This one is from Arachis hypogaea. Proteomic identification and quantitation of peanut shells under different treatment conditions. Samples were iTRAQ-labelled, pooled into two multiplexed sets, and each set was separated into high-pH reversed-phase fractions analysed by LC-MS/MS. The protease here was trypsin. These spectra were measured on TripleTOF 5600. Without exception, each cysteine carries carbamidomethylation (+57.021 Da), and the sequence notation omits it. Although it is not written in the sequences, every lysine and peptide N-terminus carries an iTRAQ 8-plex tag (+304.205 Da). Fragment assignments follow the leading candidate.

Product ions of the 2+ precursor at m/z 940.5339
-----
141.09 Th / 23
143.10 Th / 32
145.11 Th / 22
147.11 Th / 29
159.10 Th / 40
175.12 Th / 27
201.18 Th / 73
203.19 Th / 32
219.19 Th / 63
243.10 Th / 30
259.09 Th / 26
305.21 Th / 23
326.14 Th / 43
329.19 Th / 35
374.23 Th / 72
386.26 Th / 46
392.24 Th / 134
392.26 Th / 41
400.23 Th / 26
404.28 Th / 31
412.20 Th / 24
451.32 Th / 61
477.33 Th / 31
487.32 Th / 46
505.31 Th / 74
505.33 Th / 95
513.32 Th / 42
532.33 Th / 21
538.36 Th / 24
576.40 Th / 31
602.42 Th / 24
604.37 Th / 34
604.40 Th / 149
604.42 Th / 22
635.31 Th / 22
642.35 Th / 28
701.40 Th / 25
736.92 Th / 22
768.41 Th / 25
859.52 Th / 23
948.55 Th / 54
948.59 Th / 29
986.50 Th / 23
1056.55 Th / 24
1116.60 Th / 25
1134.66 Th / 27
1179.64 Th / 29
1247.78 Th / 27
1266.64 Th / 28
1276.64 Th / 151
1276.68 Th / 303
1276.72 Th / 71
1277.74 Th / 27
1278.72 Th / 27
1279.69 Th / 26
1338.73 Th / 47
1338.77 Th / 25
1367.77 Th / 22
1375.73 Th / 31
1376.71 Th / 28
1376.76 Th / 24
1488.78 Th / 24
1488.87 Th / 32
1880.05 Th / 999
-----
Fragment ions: 175.12 -> y1, 329.19 -> y3, 400.23 -> y4, 513.32 -> y5, 642.35 -> y6, 1276.68 -> y12, 1375.73 -> y13, 505.33 -> b2, 604.40 -> b3, 1367.77 -> b10, 487.32 -> b2-H2O, 477.33 -> a2, 576.40 -> a3, 1880.05 -> parent
Match: SIVPYGAFVEIAPGR, probability 99%
Modified residues: only the fixed ones; Molecular formula: C81[13C]7H138N21[15N]O23; Theoretical neutral mass: 1879.0510 Da; Bonds covered: 7 of 14; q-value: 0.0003; Measured neutral mass: 1879.053 Da